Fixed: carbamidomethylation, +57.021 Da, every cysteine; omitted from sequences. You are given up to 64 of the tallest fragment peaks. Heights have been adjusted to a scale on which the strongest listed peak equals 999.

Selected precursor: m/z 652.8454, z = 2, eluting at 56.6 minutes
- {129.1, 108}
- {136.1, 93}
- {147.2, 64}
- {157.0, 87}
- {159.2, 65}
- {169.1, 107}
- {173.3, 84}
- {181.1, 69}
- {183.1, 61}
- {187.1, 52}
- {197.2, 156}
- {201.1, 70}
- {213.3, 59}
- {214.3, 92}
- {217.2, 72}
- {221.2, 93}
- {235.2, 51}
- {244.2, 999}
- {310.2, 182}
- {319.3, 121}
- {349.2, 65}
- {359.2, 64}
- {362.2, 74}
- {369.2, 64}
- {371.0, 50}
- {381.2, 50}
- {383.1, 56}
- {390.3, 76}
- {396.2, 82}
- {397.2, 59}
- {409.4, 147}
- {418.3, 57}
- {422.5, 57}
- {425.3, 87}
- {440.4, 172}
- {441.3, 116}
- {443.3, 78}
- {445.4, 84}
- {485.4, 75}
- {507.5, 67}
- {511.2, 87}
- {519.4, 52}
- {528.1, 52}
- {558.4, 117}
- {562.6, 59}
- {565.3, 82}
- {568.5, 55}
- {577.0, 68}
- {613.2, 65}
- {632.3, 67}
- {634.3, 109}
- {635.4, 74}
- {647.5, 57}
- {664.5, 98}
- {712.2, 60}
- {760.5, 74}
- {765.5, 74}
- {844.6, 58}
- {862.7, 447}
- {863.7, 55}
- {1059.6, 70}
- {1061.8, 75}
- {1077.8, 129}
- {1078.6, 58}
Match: AGVGGTPTVFVN(deam)GK, probable
Theoretical neutral mass: 1303.6772 Da; Matched intensity: 27%; Cleavages seen: 10 of 13; From protein: Thioredoxin-like fold domain-containing protein (DR_0753, Q9RWB6)
Identified fragments:
147.2  y1
319.3  y3
418.3  y4
565.3  y5
664.5  y6
765.5  y7
862.7  y8
511.2  y10++
1077.8  y11
129.1  b2
443.3  b6
187.1  y2-NH3
647.5  y6-NH3
844.6  y8-H2O
1059.6  y11-H2O
425.3  b6-H2O
863.7  y8 M+1

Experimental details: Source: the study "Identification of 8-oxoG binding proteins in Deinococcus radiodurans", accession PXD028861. The sample was obtained from Deinococcus radiodurans R1 = ATCC 13939 = DSM 20539. Recorded for this sample: strain: R1 (ATCC 13939); material: whole-cell lysate; genotype: wild type; treatment: 8-oxoG-modified RNA bait; medium: TGY; time: harvested at OD600 0.8; extract: RNA affinity pull-down eluate. Peptides were generated by digestion with trypsin. The experiment used HCD for fragmentation. Fragment m/z values are accurate only to about 0.5.